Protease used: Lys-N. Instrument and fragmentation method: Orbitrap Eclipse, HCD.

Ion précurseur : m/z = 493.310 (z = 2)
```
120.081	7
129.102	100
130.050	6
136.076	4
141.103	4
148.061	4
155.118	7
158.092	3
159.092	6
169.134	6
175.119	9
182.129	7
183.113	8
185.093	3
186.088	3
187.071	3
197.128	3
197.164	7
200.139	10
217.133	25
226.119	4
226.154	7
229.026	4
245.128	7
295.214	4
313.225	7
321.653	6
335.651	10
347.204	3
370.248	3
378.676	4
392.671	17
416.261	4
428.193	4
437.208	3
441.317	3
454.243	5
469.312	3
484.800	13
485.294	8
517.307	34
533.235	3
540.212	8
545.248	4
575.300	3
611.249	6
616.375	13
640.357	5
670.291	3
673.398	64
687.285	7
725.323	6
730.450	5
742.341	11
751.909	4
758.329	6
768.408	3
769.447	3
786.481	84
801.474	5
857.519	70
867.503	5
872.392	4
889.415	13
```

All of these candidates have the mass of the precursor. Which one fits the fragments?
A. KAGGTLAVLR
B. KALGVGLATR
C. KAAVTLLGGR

KALGVGLATR, candidate B. b and y ions matched to peaks: 4 for A, 11 for B and 6 for C.

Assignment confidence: 0.99
What each peak is: y1-NH3 (158.092); y1 (175.119); b2-H2O (182.129); b2-NH3 (183.113); b2 (200.139); b5-H2O++ (226.154); b3-H2O (295.214); b3 (313.225); y3 (347.204); b4 (370.248); a5 (441.317); b5 (469.312); prec-NH3++ (484.800); y5 (517.307); y6 (616.375); y7 (673.398); y8 (786.481); y9 (857.519)
Probably mixed in: PFSNSHNAL, 2+, precursor 493.74. Ions: b2 (245.128); y4 (454.243); b5 (533.235); b6 (670.291); y7 (742.341); y8 (889.415)